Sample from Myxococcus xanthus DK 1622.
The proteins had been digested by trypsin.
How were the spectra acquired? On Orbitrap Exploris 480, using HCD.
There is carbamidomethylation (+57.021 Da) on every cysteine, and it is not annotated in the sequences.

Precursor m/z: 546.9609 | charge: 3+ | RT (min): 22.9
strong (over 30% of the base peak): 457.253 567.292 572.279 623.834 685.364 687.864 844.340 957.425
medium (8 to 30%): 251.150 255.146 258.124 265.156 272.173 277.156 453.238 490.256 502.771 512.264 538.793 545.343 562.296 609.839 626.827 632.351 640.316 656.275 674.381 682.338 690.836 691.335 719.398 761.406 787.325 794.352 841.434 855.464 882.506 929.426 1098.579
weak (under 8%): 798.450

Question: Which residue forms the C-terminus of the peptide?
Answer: That is phenylalanine (F).

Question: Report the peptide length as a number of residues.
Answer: Number of residues: 13.

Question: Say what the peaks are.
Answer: 265.156 [y2], 277.156 [b2], 453.238 [b7++], 502.771 [b8++], 567.292 [b9++], 623.834 [b10++], 687.864 [b11++]

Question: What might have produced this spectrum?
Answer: YLEKPHHVEIQVF
Posterior probability: 99%

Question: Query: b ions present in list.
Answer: b2, b7, b8, b9, b10 and b11.

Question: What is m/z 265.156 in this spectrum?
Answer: The peak at m/z 265.156 belongs to y2, i.e. the last 2 residues (VF), charge 1+.

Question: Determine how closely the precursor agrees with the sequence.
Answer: That is an error of +2.6 ppm, since the calculated m/z is 546.9595.

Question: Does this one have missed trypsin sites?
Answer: The peptide contains none.